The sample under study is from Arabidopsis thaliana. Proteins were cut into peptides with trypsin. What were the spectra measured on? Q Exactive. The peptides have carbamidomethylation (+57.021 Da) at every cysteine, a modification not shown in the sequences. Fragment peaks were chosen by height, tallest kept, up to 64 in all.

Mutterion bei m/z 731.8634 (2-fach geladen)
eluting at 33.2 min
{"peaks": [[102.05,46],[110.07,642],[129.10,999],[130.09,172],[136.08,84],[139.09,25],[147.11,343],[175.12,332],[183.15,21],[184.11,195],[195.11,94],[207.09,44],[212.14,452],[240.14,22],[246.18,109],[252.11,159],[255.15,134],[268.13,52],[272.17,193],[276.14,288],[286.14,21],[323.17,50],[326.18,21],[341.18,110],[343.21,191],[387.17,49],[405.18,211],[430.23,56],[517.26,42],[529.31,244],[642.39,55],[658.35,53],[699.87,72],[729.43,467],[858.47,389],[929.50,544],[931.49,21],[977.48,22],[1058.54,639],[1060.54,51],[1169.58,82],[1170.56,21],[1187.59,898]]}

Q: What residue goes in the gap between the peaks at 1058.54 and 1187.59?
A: The gap equals 129.05 and corresponds to glutamate (E), which has a residue mass of 129.04.

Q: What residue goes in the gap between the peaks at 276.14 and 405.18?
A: The interval measures 129.04 and matches glutamate (E), residue mass 129.04.

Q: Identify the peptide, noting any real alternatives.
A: {"M(ox)KEEAESISVAPR": "very high"}

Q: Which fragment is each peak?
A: y1 (175.12) | y2 (272.17) | y3 (343.21) | y5 (529.31) | y6 (642.39) | y7 (729.43) | y8 (858.47) | y9 (929.50) | y10 (1058.54) | y11 (1187.59) | y12^2 (658.35) | b2 (276.14) | b3 (405.18) | y2-NH3 (255.15) | y3-NH3 (326.18) | y11-H2O (1169.58) | y11-NH3 (1170.56) | b2-CH4SO (212.14) | b3-CH4SO (341.18) | b3-H2O (387.17) | p-CH4SO^2 (699.87) | immonium E (102.05)

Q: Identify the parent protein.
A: Rab-GAP TBC domain-containing protein (C24_LOCUS440, A0A5S9SKZ1), residues 36 to 48 (shared; other genes: 5).

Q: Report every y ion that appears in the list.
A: y1, y2, y3, y5, y6, y7, y8, y9, y10, y11 and y12.

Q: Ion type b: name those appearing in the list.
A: b2 and b3.